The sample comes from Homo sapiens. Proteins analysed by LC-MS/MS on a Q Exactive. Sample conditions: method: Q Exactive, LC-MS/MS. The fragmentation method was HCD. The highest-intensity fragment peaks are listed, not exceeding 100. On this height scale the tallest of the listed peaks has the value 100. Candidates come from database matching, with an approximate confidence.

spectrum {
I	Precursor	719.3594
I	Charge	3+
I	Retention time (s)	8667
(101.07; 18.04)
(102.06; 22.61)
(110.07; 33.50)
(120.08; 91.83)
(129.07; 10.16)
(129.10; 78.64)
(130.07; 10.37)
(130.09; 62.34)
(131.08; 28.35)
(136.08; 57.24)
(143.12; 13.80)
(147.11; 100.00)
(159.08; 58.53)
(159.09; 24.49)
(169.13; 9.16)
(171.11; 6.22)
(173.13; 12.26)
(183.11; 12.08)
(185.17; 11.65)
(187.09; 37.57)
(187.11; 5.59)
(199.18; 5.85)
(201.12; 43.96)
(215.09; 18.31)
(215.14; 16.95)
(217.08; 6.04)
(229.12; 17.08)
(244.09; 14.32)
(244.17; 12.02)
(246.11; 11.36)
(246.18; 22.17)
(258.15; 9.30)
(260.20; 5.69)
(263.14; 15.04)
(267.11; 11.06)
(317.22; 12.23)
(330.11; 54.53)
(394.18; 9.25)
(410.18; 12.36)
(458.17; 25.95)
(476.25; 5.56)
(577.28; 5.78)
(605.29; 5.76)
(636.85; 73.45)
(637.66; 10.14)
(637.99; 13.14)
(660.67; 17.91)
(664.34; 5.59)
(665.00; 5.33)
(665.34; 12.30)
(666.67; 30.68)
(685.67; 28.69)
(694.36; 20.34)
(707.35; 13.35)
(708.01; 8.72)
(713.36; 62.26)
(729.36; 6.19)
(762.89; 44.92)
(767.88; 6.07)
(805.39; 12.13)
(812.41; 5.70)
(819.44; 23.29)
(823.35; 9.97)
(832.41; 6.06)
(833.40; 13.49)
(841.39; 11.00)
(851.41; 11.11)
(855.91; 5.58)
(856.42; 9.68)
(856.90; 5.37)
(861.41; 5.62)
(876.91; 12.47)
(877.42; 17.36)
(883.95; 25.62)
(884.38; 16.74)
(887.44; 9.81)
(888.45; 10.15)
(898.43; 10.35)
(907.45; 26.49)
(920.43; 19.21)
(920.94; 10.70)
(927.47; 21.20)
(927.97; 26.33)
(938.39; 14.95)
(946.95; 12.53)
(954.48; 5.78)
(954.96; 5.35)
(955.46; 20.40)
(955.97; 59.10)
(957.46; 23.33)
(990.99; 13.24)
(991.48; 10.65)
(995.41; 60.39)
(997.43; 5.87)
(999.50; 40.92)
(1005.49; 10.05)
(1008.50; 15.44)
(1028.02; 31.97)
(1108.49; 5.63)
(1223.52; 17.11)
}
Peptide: TGSGSELHDLRWIEEEAVK
Probability: 0.99
Next best: none close
Modified residues: none | Cleavages seen: 14 of 18 | Organism: Homo sapiens | Neutral mass: 2155.056 Da | Order not shown by the fragments: L10-R11, W12-E15
Assigned peaks:
147.11: y1
129.10: y1-H2O
636.85: y10++
130.09: y1-NH3
713.36: prec-H2O+++
159.08: b2
762.89: y12++
201.12: internal DL-CO
999.50: y17++
110.07: imm. H
1028.02: y18++
666.67: y17+++
685.67: y18+++
131.08: a2
927.97: y15++ isotope
883.95: y14++
159.09: imm. W
819.44: y13++
102.06: imm. E
246.18: y2
927.47: y15++
694.36: y11++
920.43: b16++
229.12: internal DL
884.38: b9
143.12: internal AV-CO
990.99: y17-NH3++
637.99: y16+++ isotope
946.95: b17-H2O++
317.22: y3
246.11: b3
637.66: y16+++
1005.49: b18++
171.11: internal AV
217.08: internal SE
577.28: b11++
855.91: b15++